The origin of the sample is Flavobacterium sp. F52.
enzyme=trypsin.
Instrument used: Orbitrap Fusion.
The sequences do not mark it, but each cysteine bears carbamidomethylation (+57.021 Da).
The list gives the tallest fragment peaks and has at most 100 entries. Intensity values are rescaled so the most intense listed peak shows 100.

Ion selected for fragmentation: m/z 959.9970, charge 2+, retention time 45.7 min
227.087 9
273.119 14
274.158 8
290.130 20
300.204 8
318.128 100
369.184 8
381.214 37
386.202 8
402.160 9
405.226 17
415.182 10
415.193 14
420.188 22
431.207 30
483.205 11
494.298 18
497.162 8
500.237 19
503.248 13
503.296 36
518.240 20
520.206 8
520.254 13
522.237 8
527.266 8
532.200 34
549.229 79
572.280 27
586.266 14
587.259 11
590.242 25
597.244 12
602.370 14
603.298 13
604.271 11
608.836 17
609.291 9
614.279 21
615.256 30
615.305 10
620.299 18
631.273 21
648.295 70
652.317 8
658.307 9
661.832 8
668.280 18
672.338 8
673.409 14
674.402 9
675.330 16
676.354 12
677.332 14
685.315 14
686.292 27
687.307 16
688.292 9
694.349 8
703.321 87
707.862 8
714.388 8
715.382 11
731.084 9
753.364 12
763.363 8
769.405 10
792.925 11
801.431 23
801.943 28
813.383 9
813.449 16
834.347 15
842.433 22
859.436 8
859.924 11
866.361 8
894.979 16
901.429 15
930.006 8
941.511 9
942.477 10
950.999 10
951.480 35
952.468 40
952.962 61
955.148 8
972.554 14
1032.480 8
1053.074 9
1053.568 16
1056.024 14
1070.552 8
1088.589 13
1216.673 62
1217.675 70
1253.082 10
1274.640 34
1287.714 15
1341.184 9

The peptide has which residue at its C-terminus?
That is lysine (K).

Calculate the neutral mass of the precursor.
Using (m/z − 1.00728) × 2, the mass is 1917.979 Da.

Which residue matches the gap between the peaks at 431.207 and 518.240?
The two peaks differ by 87.033; this matches serine (S), residue mass 87.032.

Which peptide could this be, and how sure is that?
MWISNAPFADIAVVWAK
Chance of being right: 99%

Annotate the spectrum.
503.296 y4 | 602.370 y5 | 673.409 y6 | 972.554 y9 | 1216.673 y11 | 608.836 y11^2 | 1287.714 y12 | 801.431 y15^2 | 318.128 b2 | 431.207 b3 | 518.240 b4 | 703.321 b6 | 792.925 y15-NH3^2 | 500.237 b4-H2O | 614.279 b5-H2O | 615.256 b5-NH3 | 685.315 b6-H2O | 686.292 b6-NH3 | 290.130 a2 | 675.330 a6 | 950.999 precursor-H2O^2 | 951.480 precursor-NH3^2 | 273.119 int. SNA | 386.202 int. ISNA | 1217.675 y11 iso1